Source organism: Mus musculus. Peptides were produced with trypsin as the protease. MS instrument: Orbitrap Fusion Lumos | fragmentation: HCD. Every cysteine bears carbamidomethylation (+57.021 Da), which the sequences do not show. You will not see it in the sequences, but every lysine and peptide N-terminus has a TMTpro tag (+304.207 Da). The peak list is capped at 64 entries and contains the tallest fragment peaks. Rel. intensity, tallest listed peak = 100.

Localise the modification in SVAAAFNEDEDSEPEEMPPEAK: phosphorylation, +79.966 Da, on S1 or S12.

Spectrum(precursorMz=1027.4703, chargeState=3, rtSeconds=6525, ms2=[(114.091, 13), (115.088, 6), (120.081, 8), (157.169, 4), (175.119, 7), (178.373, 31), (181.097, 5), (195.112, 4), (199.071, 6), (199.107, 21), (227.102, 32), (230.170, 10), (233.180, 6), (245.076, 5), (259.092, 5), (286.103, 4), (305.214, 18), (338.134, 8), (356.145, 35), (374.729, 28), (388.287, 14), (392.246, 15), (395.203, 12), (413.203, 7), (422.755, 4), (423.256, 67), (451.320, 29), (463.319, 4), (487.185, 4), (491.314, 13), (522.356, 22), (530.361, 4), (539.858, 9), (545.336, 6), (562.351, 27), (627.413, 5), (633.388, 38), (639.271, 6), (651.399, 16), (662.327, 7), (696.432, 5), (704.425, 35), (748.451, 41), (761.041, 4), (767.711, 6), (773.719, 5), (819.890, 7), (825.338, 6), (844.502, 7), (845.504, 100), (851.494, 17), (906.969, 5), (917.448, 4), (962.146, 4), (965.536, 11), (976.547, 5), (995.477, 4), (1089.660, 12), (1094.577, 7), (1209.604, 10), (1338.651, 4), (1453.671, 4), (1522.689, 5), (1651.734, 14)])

The site of modification is S12; the peptide is SVAAAFNEDEDS[+79.9663]EPEEMPPEAK. Modification at S12 explains b3 at 562.351, b5 at 704.425 and b6 at 851.494; modification at S1 does not.

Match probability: 99%
Interpreted peaks: 120.081 (immonium F) | 195.112 (int. PP) | 199.107 (int. EP-28) | 227.102 (int. EP) | 245.076 (int. ED) | 259.092 (int. EE) | 305.214 (cleaved tag) | 338.134 (int. EPE-18) | 356.145 (int. EPE) | 374.729 (y4^2+) | 392.246 (b1) | 423.256 (y5^2+) | 451.320 (y1) | 463.319 (a2) | 487.185 (int. PEEM) | 491.314 (b2) | 522.356 (y2) | 562.351 (b3) | 633.388 (b4) | 651.399 (y3) | 704.425 (b5) | 748.451 (y4) | 845.504 (y5) | 851.494 (b6) | 965.536 (b7) | 976.547 (y6) | 1094.577 (b8) | 1209.604 (b9) | 1338.651 (b10) | 1453.671 (b11) | 1522.689 (b12-98) | 1651.734 (b13-98)